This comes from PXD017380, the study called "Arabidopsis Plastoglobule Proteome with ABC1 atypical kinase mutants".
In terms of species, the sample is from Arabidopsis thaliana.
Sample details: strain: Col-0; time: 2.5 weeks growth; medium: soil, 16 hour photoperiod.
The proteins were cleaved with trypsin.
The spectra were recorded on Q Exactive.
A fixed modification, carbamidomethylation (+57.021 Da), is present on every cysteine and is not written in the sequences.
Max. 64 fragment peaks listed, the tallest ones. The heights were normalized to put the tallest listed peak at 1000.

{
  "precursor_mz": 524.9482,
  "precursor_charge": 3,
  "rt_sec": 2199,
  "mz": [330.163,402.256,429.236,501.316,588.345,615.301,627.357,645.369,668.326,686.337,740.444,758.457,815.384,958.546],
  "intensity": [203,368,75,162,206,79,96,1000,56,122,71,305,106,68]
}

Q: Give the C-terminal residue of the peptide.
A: That is arginine (R).

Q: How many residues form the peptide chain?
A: Residue count: 15.

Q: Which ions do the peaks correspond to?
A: b3 = 330.163, b4 = 429.236, y4 = 501.316, y5 = 588.345, b6 = 615.301, y6-H2O = 627.357, y6 = 645.369, b7-H2O = 668.326, b7 = 686.337, y7-H2O = 740.444, y7 = 758.457, b8 = 815.384, y9 = 958.546

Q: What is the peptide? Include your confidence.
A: TDLVGEAELGSVVQR
Conf.: 0.99
Next best: nothing close

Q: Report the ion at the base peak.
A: m/z 645.369, ion y6, the last 6 residues (GSVVQR), charge 1+.